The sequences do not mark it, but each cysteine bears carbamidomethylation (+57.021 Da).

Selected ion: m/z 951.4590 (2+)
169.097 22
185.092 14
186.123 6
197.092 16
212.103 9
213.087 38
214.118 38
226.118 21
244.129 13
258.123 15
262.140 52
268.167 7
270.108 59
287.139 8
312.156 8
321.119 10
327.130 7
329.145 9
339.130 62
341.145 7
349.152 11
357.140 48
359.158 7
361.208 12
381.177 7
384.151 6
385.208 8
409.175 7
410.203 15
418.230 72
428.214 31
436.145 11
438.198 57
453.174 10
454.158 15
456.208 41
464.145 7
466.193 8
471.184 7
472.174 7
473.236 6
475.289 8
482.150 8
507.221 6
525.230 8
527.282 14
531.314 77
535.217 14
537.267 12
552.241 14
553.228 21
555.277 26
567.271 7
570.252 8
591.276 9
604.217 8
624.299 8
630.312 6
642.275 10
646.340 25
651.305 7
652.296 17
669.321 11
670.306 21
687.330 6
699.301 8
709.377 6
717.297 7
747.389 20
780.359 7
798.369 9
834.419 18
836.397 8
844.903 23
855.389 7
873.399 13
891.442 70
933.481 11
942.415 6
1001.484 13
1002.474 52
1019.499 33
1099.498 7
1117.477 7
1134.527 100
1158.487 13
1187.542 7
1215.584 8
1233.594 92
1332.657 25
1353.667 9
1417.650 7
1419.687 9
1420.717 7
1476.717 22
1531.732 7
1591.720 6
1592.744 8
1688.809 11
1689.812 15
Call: VNPDGSVVDQGSTN(deam)LGVN(deam)K
Estimated confidence: confident, 99%
Next best: none found
PTMs: deamidation on N14 and deamidation on N18
Formula: C78H128N22O33
Mass error: +1.1 ppm
Share of listed intensity explained: 64%
Cleavages seen: 15 of 18
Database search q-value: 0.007
Precursor neutral mass: 1900.903 Da
Residues whose order the peaks leave open: V1-N2, P3-D4, N18-K19
Ion assignments: 262.14 y2, 361.21 y3, 418.23 y4, 531.31 y5, 646.34 y6, 747.39 y7, 834.42 y8, 891.44 y9, 1019.50 y10, 1134.53 y11, 1233.59 y12, 1332.66 y13, 1419.69 y14, 1476.72 y15, 1688.81 y17, 844.90 y17^2, 214.12 b2, 570.25 b6, 669.32 b7, 244.13 y2-H2O, 1001.48 y10-H2O, 1002.47 y10-NH3, 1215.58 y12-H2O, 197.09 b2-NH3, 409.18 b4-NH3, 466.19 b5-NH3, 552.24 b6-H2O, 553.23 b6-NH3, 651.31 b7-H2O, 652.30 b7-NH3, 186.12 a2, 185.09 int. PD-CO, 212.10 int. NP, 213.09 int. PD, 270.11 int. PDG, 327.13 int. NPD, 357.14 int. PDGS, 359.16 int. DGSV, 384.15 int. NPDG, 385.21 int. N(deam)LGV, 456.21 int. PDGSV, 555.28 int. PDGSVV, 1689.81 y17 M+1

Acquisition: For digestion, trypsin was used. Instrument for these spectra: Orbitrap Fusion Lumos.